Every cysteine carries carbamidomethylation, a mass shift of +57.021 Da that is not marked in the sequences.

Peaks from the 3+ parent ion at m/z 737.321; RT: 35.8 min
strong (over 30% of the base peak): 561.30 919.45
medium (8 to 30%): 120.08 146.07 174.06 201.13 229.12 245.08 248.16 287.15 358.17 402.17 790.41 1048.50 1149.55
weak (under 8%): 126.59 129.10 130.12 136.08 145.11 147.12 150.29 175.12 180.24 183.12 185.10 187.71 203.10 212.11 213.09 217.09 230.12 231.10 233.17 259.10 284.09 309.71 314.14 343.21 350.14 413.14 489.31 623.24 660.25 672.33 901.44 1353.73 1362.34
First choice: [Acetyl]-MLDEEGDTQTEETQPSETK [0.99]
PTMs: acetylation on the N-terminus | Formula: C88H140N22O42S | Bonds covered: 10 of 18 | Protein match: Eukaryotic translation initiation factor 2 subunit 2 (EIF2S2, P20042) | Location: 24-42 | Protein's organism: Homo sapiens | Order not shown by the fragments: E4-Q9, T13-Q14, P15-E17
Marked peaks: 129.10 = y_1-H2O; 146.07 = a_1; 147.12 = y_1; 174.06 = b_1; 185.10 = int PS; 201.13 = int LD-CO; 203.10 = int TE-CO; 212.11 = int TQ-H2O; 213.09 = int TE-H2O; 217.09 = int DT; 229.12 = int LD; 230.12 = int TQ; 231.10 = int TE; 245.08 = int DE; 248.16 = y_2; 259.10 = int EE; 287.15 = b_2; 314.14 = int PSE; 358.17 = int LDE; 402.17 = b_3; 561.30 = y_5; 672.33 = y_6-NH3; 790.41 = y_7; 901.44 = y_8-H2O; 919.45 = y_8; 1048.50 = y_9; 1149.55 = y_10

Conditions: Material from Homo sapiens was analysed. Precursors were fragmented using HCD.